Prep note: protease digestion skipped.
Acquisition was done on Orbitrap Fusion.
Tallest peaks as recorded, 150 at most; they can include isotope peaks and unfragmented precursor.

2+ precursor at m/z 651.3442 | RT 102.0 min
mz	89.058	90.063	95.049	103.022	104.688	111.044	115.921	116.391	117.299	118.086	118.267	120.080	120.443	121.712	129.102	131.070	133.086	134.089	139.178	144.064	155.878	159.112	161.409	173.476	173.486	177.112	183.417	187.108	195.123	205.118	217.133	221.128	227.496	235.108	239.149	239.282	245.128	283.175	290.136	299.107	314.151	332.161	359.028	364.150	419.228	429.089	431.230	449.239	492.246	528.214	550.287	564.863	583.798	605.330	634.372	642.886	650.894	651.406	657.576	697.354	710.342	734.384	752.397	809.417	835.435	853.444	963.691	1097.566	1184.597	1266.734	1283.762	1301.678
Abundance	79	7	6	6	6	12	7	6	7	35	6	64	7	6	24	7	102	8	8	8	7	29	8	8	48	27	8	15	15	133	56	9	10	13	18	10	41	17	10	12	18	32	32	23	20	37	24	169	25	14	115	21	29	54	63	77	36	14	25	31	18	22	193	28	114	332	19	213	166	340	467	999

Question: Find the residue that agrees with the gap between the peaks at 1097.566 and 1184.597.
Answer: Gap: 87.031 | Match: serine (S) | Residue mass: 87.032

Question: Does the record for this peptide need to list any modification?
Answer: None to report.

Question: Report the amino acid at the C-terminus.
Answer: Valine, symbol V.

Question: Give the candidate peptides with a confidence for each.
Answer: KTFDLFTPFSV (high)

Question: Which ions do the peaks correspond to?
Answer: [(1301.678, "p"), (853.444, "b7"), (1097.566, "b9"), (752.397, "b6"), (449.239, "y4"), (1184.597, "b10"), (205.118, "y2"), (550.287, "y5"), (835.435, "b7-18"), (120.080, "immonium F"), (605.330, "b5"), (118.086, "y1"), (332.161, "int. PFS"), (697.354, "y6"), (583.798, "b10-18^2"), (492.246, "b4"), (431.230, "y4-18"), (364.150, "int. TFD"), (734.384, "b6-18"), (314.151, "int. PFS-18"), (187.108, "y2-18")]

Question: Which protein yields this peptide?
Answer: Cap-specific mRNA (nucleoside-2'-O-)-methyltransferase 1 (CMTR1, Q8N1G2), residues 404 to 414.